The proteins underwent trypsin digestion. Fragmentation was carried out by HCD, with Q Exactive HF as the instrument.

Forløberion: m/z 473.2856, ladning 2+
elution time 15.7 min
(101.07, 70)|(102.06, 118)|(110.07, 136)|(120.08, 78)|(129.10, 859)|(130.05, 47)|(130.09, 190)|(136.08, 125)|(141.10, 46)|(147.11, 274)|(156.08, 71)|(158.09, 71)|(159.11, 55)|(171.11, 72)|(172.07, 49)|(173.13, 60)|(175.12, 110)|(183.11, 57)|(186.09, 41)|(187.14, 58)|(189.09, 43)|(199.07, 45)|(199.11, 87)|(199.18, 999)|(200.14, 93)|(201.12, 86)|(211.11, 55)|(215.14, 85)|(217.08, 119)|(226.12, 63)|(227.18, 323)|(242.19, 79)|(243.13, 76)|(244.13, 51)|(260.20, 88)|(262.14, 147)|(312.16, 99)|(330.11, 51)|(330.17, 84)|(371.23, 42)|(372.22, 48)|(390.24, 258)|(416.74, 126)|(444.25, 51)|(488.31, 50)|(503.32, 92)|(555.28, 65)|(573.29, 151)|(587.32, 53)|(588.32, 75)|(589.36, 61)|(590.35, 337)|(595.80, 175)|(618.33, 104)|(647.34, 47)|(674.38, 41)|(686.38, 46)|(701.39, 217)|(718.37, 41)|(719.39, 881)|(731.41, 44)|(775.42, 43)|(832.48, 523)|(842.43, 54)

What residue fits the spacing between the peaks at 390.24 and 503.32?
The spacing comes out at 113.08. That corresponds to leucine or isoleucine (L/I), residue mass 113.08.

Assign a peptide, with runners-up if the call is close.
1. ILESIKDK (99%)

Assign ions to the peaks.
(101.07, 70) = unassigned|(102.06, 118) = imm(E)|(110.07, 136) = unassigned|(120.08, 78) = unassigned|(129.10, 859) = y1-H2O|(130.05, 47) = unassigned|(130.09, 190) = y1-NH3|(136.08, 125) = unassigned|(141.10, 46) = unassigned|(147.11, 274) = y1|(156.08, 71) = unassigned|(158.09, 71) = unassigned|(159.11, 55) = unassigned|(171.11, 72) = unassigned|(172.07, 49) = unassigned|(173.13, 60) = int(SI-CO)|(175.12, 110) = unassigned|(183.11, 57) = int(SI-H2O)|(186.09, 41) = unassigned|(187.14, 58) = unassigned|(189.09, 43) = int(ES-CO)|(199.07, 45) = int(ES-H2O)|(199.11, 87) = unassigned|(199.18, 999) = a2|(200.14, 93) = unassigned|(201.12, 86) = int(SI)|(211.11, 55) = unassigned|(215.14, 85) = int(LE-CO)|(217.08, 119) = int(ES)|(226.12, 63) = unassigned|(227.18, 323) = b2|(242.19, 79) = int(IK)|(243.13, 76) = int(LE)|(244.13, 51) = y2-H2O|(260.20, 88) = unassigned|(262.14, 147) = y2|(312.16, 99) = int(LES-H2O)|(330.11, 51) = unassigned|(330.17, 84) = int(LES)|(371.23, 42) = unassigned|(372.22, 48) = y3-H2O|(390.24, 258) = y3|(416.74, 126) = y7++|(444.25, 51) = int(SIKD)|(488.31, 50) = unassigned|(503.32, 92) = y4|(555.28, 65) = unassigned|(573.29, 151) = unassigned|(587.32, 53) = unassigned|(588.32, 75) = unassigned|(589.36, 61) = unassigned|(590.35, 337) = y5|(595.80, 175) = unassigned|(618.33, 104) = unassigned|(647.34, 47) = unassigned|(674.38, 41) = unassigned|(686.38, 46) = unassigned|(701.39, 217) = y6-H2O|(718.37, 41) = unassigned|(719.39, 881) = y6|(731.41, 44) = unassigned|(775.42, 43) = unassigned|(832.48, 523) = y7|(842.43, 54) = unassigned

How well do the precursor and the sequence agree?
Against the calculated m/z of 473.2844, the error is +2.5 ppm.